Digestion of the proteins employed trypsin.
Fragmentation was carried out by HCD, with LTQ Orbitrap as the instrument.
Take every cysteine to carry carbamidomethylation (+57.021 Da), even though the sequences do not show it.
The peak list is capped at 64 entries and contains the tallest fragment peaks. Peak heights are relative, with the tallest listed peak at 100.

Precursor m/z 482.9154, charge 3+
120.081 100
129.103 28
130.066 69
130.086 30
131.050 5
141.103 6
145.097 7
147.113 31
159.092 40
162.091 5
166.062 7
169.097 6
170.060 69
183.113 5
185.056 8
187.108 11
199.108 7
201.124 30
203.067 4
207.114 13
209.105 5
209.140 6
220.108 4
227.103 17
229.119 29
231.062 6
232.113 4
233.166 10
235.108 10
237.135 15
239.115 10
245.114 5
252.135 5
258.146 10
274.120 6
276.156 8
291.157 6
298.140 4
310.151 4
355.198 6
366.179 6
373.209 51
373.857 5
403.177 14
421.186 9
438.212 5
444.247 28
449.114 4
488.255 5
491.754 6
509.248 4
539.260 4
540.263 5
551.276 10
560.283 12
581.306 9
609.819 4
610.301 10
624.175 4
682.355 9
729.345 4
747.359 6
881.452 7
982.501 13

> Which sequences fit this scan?
1) VEVHTAQTHAPEK 99%

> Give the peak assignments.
{"y1+": 147.113, "y2+": 276.156, "y3+": 373.209, "y3++": 187.108, "y4+": 444.247, "y5+": 581.306, "y5++": 291.157, "y6+": 682.355, "y8+": 881.452, "y9+": 982.501, "y9++": 491.754, "y10++": 560.283, "y10+++": 373.857, "y11++": 609.819, "b2+": 229.119, "y1-H2O+": 129.103, "y1-NH3+": 130.086, "y2-H2O+": 258.146, "y3-H2O+": 355.198, "y10-H2O++": 551.276, "a2+": 201.124, "int AP-CO": 141.103, "int AP": 169.097, "int PE-CO": 199.108, "int HA": 209.105, "int VH-CO": 209.140, "int PE": 227.103, "int VH": 237.135, "int HT": 239.115, "int APE": 298.140, "int HTA": 310.151, "int EVH": 366.179, "int HTAQ": 438.212}